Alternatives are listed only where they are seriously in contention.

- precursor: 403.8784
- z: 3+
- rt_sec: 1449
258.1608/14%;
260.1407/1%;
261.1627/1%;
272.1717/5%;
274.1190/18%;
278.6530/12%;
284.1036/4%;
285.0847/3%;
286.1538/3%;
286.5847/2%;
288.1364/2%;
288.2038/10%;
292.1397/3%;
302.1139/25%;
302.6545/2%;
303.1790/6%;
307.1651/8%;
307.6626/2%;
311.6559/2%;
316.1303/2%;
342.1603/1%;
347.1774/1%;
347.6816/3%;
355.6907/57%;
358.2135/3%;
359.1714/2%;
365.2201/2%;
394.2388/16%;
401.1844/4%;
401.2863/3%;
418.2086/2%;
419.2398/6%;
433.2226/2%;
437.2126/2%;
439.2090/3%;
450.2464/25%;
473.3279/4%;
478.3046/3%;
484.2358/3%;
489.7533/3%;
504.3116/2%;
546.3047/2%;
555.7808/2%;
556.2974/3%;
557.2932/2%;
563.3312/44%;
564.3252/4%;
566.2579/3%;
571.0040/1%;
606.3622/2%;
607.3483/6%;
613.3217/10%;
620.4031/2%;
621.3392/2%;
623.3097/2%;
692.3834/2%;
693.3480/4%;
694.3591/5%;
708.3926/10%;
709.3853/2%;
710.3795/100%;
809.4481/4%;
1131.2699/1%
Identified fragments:
mz,ion
272.17,y2+
419.24,y3+
556.30,y4+
278.65,y4++
613.32,y5+
307.17,y5++
710.38,y6+
355.69,y6++
809.45,y7+
555.78,y9++
401.18,b3+
693.35,y6-NH3+
347.18,y6-NH3++
489.75,y8-NH3++
258.16,WV-CO internal
274.12,DW-CO internal
286.15,WV internal
292.14,PGH internal
302.11,DW internal
439.21,PGHF internal
First choice: VDWVPGHFPR, firm, 99%
Modified residues: none; Elemental formula: C58H80N16O13; Precursor mass error: +3.5 ppm; Share of listed intensity explained: 59%; Cleavages seen: 7 of 9; Precursor neutral mass: 1208.613 Da

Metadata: Material from Myxococcus xanthus DK 1622 was analysed. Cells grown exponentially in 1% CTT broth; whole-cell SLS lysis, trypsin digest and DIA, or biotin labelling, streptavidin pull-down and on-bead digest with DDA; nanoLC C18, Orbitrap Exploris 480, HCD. Sample conditions: strain: DK1622 background; material: cells. The digesting enzyme was trypsin. Mass spectrometer: Orbitrap Exploris 480. Fragmentation method: HCD.